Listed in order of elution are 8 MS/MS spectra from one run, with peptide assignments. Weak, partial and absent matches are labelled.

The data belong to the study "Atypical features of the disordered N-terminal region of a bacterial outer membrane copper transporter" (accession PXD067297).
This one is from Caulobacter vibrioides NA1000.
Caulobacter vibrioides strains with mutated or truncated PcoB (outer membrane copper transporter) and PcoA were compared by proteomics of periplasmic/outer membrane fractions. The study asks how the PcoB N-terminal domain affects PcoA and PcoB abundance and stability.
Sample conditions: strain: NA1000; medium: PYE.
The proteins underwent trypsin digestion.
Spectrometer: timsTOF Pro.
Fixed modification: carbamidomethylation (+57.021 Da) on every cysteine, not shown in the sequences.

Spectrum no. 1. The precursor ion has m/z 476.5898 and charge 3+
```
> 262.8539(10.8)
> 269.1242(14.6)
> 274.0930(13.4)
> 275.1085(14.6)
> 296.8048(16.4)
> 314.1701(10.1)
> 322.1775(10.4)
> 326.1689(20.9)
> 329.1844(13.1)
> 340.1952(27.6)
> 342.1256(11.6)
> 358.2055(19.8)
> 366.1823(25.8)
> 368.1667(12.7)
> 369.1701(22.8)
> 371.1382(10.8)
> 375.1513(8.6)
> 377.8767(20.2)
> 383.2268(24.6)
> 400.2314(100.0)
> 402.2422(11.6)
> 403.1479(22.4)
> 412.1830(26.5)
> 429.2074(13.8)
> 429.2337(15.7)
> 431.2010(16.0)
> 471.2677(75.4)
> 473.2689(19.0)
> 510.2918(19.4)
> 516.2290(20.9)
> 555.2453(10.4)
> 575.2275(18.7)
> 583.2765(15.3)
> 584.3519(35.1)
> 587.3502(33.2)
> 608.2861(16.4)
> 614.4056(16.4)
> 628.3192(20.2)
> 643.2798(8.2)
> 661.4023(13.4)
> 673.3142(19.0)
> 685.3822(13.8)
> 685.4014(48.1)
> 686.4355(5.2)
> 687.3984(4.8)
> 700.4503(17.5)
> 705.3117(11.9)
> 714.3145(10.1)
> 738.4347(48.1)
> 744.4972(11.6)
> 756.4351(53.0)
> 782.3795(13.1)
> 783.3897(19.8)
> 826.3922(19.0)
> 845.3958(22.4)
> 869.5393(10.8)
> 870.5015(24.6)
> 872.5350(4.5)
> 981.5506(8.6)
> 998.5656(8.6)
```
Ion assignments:
int. AEI: 314.1701
int. TLAP: 383.2268
y(3): 400.2314
int. SDAE: 403.1479
b(5)-H2O: 412.1830
y(4): 471.2677
y(5): 584.3519
y(6): 685.4014
y(7): 756.4351
b(9)-H2O: 826.3922
y(9): 998.5656
Call: GVSDAEIATLAPQR
Estimated confidence: very likely, 90%

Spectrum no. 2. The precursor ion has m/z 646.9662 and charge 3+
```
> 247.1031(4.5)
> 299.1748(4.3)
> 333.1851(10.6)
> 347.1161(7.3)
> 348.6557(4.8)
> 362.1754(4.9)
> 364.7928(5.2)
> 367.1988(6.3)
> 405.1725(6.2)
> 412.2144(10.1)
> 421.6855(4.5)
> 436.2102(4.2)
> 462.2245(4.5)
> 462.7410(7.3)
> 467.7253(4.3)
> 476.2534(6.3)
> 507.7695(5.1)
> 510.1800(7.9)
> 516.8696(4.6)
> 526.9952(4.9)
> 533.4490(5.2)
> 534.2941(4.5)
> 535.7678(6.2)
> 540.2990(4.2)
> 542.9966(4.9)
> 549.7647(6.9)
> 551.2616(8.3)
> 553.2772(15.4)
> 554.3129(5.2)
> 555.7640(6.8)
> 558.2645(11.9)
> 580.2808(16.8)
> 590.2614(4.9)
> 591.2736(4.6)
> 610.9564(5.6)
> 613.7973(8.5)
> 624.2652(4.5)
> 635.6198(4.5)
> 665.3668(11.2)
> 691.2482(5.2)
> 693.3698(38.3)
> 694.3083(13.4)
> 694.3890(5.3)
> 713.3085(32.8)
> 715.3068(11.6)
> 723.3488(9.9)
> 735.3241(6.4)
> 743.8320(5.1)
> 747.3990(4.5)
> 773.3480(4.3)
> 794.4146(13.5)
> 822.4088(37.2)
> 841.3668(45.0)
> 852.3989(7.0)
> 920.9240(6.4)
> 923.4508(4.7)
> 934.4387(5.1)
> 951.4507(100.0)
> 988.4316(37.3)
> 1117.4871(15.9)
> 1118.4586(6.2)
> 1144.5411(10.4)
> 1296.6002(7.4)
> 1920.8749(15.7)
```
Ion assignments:
int. CW: 347.1161
y(3): 367.1988
int. CWY: 510.1800
b(11)++: 549.7647
y(4): 553.2772
b(7): 580.2808
b(12)++: 613.7973
b(8): 693.3698
y(5): 713.3085
a(9): 794.4146
b(9): 822.4088
y(6): 841.3668
b(10): 951.4507
y(7): 988.4316
y(8): 1117.4871
Call: VTGHAGGLEEFQCWYGK
Estimated confidence: near certain, 99%

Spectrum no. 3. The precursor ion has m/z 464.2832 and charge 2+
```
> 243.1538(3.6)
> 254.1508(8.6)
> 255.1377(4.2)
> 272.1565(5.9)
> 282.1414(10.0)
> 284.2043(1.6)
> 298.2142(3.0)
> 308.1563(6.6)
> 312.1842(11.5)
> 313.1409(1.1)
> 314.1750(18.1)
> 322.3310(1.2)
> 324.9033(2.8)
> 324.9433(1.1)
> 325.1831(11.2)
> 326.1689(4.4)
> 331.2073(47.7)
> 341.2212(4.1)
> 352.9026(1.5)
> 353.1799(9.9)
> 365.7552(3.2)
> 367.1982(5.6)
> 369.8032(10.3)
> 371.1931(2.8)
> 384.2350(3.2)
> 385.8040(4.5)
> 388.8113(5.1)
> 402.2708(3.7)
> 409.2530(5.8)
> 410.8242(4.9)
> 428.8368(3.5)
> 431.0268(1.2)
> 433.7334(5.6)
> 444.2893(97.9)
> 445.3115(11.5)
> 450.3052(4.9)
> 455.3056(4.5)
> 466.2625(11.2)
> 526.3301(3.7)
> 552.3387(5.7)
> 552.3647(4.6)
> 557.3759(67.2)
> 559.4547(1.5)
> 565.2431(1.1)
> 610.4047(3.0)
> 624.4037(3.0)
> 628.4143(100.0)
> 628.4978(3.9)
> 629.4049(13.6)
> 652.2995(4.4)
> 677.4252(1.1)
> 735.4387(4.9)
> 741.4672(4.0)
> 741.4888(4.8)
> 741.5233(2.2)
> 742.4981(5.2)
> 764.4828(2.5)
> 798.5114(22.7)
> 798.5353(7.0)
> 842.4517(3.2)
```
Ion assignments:
a(3): 272.1565
b(3)-H2O: 282.1414
y(3): 331.2073
b(4)-H2O: 353.1799
b(4): 371.1931
y(4): 444.2893
b(5)-H2O: 466.2625
y(5): 557.3759
y(6): 628.4143
b(8)-H2O: 735.4387
y(7): 741.4888
y(8): 798.5114
Call: EGLALLGVR
Estimated confidence: near certain, 99%

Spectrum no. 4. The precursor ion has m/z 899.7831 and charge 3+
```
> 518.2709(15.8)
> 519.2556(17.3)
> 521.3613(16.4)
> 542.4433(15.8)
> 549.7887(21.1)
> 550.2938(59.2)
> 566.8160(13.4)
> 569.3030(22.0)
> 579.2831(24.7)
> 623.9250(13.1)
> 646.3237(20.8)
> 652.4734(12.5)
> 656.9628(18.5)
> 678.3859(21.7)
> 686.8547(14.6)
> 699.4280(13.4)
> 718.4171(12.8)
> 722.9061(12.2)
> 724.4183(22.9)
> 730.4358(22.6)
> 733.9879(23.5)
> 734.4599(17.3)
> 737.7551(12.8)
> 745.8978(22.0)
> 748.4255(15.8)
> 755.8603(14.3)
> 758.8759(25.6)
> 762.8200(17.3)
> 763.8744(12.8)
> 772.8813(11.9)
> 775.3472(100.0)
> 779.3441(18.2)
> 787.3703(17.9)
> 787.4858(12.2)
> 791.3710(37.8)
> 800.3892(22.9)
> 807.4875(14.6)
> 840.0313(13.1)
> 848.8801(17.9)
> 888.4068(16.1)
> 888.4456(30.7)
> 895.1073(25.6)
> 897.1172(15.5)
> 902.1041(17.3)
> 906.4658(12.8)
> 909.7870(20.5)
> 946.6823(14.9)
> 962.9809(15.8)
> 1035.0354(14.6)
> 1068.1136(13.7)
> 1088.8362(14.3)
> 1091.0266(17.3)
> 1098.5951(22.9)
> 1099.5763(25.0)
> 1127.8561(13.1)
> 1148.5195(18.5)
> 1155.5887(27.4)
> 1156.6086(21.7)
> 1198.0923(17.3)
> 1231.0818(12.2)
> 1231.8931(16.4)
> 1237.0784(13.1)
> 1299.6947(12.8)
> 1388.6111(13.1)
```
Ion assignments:
y(9)++: 549.7887
y(10)-H2O++: 569.3030
y(5): 646.3237
y(6): 775.3472
b(16)-H2O++: 791.3710
b(16)++: 800.3892
y(7): 888.4456
y(9): 1098.5951
y(10): 1155.5887
Call: LIGASAHYVTGDLDEGPIIEQDVER
Estimated confidence: toss-up, 60%

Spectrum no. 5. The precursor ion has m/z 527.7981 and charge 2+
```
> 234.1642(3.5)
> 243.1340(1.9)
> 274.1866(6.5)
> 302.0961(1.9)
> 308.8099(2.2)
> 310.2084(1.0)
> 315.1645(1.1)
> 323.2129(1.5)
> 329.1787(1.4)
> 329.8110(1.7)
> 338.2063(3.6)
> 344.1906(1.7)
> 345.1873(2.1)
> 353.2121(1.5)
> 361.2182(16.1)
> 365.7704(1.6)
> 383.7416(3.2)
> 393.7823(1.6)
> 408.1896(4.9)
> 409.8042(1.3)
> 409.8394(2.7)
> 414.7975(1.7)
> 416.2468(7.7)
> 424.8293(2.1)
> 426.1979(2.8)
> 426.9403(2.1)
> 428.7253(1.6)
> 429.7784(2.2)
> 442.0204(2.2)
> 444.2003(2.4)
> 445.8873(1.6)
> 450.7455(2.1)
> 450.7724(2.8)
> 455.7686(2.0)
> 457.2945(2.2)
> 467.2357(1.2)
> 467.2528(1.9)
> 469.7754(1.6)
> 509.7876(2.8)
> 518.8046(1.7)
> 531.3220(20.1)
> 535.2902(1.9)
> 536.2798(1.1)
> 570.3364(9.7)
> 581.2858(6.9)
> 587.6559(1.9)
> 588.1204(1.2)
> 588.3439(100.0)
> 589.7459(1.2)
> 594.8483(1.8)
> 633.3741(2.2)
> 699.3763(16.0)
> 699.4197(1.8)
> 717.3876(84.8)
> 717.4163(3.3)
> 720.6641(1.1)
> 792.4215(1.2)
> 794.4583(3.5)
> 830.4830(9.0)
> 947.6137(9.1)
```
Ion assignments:
int. IE: 243.1340
y(2): 274.1866
a(3): 310.2084
int. GGLS: 315.1645
b(3): 338.2063
y(3)-NH3: 344.1906
y(3): 361.2182
b(4): 467.2528
y(5): 531.3220
y(6)-H2O: 570.3364
b(6): 581.2858
y(6): 588.3439
y(7)-H2O: 699.3763
y(7): 717.3876
Call: (-17.03)-QIIEGGLSVR
Estimated confidence: near certain, 99%

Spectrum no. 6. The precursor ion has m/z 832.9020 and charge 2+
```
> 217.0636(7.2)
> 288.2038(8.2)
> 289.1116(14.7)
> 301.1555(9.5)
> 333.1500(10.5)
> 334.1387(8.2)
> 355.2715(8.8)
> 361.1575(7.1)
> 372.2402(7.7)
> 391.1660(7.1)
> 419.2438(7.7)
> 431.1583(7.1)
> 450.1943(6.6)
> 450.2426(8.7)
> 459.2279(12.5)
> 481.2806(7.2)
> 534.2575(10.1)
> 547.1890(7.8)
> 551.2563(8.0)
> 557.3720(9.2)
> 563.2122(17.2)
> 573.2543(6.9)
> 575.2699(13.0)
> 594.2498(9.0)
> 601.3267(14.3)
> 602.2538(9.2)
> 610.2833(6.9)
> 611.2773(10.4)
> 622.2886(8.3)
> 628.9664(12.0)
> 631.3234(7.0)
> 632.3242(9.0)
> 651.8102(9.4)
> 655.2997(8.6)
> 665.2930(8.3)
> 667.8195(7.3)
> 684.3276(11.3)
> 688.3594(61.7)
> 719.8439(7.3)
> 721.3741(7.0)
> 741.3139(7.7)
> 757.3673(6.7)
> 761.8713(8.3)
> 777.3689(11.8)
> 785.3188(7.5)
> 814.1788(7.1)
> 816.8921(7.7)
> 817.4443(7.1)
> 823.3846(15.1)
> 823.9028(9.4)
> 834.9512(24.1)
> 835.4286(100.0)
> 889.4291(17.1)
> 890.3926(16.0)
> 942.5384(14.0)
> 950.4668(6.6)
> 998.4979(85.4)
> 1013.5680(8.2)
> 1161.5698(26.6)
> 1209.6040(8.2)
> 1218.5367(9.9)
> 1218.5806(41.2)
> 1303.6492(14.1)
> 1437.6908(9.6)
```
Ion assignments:
int. DAF: 334.1387
y(5): 601.3267
y(6): 688.3594
prec-H2O++: 823.9028
y(7): 835.4286
y(8): 998.4979
y(9): 1161.5698
y(10): 1218.5806
Call: LDAFGYYFSETPVR
Estimated confidence: very likely, 90%

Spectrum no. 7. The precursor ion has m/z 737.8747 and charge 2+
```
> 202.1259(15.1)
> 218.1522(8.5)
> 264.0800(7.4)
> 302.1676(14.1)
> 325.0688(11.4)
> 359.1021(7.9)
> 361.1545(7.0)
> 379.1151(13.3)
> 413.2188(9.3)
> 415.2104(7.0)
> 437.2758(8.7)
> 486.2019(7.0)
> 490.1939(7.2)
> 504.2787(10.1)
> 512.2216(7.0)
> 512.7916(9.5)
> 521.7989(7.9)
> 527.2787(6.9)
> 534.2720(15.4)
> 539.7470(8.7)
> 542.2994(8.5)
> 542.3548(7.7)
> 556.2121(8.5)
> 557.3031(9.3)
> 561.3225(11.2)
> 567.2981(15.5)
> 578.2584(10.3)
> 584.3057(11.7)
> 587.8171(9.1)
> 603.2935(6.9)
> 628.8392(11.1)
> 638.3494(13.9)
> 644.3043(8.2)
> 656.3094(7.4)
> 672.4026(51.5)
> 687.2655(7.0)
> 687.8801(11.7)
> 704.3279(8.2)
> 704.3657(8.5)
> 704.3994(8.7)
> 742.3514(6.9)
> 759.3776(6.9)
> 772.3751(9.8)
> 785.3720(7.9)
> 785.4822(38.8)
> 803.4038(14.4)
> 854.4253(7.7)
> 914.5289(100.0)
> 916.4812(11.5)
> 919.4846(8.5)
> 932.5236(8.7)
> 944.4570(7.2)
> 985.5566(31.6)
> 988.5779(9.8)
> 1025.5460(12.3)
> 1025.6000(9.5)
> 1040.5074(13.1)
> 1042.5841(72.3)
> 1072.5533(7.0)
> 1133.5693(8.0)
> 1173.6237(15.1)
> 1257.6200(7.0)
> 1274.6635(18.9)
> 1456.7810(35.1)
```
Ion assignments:
b(3)-H2O: 359.1021
b(4): 490.1939
y(4): 534.2720
y(6): 704.3657
y(9): 985.5566
Call: TCDLPALVAMDLR
Estimated confidence: very likely, 85%
Further peaks fit a co-eluting peptide: TVTMQELINNIAK [z=2] - y(2) 218.1522, y(6) 672.4026, y(8) 914.5289, b(8) 916.4812, y(9) 1042.5841, y(10) 1173.6237

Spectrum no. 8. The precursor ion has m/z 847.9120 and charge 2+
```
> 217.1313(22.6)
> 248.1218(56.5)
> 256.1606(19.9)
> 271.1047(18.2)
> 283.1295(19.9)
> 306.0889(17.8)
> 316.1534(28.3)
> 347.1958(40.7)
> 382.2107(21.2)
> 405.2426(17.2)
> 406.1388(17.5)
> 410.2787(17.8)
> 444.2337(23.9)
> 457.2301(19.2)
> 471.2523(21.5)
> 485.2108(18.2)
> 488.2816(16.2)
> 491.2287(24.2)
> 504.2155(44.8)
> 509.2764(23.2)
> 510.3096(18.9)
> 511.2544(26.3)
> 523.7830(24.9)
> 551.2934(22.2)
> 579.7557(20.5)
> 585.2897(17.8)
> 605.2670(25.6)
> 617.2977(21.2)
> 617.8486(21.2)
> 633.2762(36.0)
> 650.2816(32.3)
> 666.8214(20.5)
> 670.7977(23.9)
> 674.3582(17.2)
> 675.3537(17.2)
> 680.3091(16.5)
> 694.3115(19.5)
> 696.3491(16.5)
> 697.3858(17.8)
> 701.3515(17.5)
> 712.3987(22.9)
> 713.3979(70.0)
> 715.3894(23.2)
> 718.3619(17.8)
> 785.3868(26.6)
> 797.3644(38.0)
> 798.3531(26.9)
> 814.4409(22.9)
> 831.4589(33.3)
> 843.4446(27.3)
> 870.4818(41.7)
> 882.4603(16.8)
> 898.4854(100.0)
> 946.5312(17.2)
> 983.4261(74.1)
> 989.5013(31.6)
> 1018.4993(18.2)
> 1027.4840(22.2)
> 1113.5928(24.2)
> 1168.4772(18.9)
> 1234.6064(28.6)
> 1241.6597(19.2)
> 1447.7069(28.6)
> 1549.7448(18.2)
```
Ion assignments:
y(2): 248.1218
b(3): 256.1606
y(3): 347.1958
y(6): 650.2816
b(7): 712.3987
y(7): 797.3644
a(8): 870.4818
b(8): 898.4854
y(8): 983.4261
b(13): 1447.7069
Call: LAAISQQWFGMDVTQ
Estimated confidence: very likely, 90%